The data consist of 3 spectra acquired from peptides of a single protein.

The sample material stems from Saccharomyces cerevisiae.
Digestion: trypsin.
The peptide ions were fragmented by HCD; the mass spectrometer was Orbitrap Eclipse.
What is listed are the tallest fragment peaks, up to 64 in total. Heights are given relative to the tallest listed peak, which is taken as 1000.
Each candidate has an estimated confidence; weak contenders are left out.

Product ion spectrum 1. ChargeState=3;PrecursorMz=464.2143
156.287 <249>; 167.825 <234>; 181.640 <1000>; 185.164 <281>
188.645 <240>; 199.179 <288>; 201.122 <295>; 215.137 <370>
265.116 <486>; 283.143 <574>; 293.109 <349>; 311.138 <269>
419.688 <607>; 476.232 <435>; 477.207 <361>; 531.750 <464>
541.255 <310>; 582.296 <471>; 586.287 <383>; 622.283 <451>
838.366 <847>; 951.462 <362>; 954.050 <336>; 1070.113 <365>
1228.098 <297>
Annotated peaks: 838.366 (y6), 419.688 (y6 2+), 283.143 (a2), 531.750 (y8-H2O 2+), 622.283 (y9 2+), 476.232 (y7 2+), 586.287 (y4), 951.462 (y7), 311.138 (b2)
Best match: FYELHDYFEK
Posterior probability: 0.99

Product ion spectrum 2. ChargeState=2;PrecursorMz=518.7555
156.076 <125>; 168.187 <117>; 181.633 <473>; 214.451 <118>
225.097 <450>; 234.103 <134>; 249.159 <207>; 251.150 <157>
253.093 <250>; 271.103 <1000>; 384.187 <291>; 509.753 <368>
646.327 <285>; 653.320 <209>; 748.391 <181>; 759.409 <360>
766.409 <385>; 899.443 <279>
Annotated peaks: 271.103 (y2), 225.097 (b2), 766.409 (b7), 509.753 (precursor-H2O 2+), 384.187 (y3), 899.443 (y8), 253.093 (y2-H2O), 653.320 (b6), 748.391 (b7-H2O), 251.150 (int LH)
Best match: HSVDTILHD
Posterior probability: 0.99

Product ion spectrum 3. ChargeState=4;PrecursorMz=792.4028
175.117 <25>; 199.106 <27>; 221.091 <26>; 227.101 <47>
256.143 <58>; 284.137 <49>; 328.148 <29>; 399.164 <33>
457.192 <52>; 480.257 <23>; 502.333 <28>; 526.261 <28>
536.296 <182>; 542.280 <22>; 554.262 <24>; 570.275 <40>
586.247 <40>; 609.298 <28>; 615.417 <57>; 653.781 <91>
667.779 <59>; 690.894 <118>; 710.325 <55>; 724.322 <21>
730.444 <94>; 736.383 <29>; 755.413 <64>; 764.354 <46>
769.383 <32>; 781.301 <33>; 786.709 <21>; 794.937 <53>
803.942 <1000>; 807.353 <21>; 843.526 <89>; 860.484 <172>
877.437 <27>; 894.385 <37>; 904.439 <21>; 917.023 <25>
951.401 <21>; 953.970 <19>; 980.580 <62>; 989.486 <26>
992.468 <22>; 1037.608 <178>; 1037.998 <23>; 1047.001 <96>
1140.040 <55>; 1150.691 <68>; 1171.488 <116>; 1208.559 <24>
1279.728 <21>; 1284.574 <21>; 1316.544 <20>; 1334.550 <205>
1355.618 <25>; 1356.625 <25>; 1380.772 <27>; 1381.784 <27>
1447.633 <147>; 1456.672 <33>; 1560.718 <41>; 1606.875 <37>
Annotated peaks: 803.942 (y14 2+), 1334.550 (b12), 536.296 (y14 3+), 1037.608 (y9), 860.484 (y15 2+), 1447.633 (b13), 690.894 (y12 2+), 1171.488 (b11), 730.444 (y6), 843.526 (y7), 1150.691 (y10), 755.413 (y13 2+), 980.580 (y8), 667.779 (b12 2+), 615.417 (y5), 794.937 (y14-H2O 2+), 457.192 (int PETE), 227.101 (int PE), 1560.718 (b14), 570.275 (int PETEL), 586.247 (b11 2+), 1606.875 (y14), 769.383 (b7), 328.148 (int PET), 502.333 (y4), 526.261 (a5), 199.106 (int PE-CO), 1381.784 (y12 isotope), 1380.772 (y12), 221.091 (b2), 917.023 (y16 2+), 175.117 (y1), 554.262 (b5), 724.322 (b13 2+), 1279.728 (y11), 1316.544 (b12-H2O)
Best match: YGYGLSKN(deam)GDDYIIPETELGHIDITLLR
Posterior probability: 0.90

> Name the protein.
Carboxypeptidase S (CPS1, P27614).

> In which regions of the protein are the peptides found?
HSVDTILHD (75-83), FYELHDYFEK (121-130), YGYGLSKNGDDYIIPETELGHIDITLLR (443-470).

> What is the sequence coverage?
Residues covered: 47; residues in the protein: 576; coverage: 8%.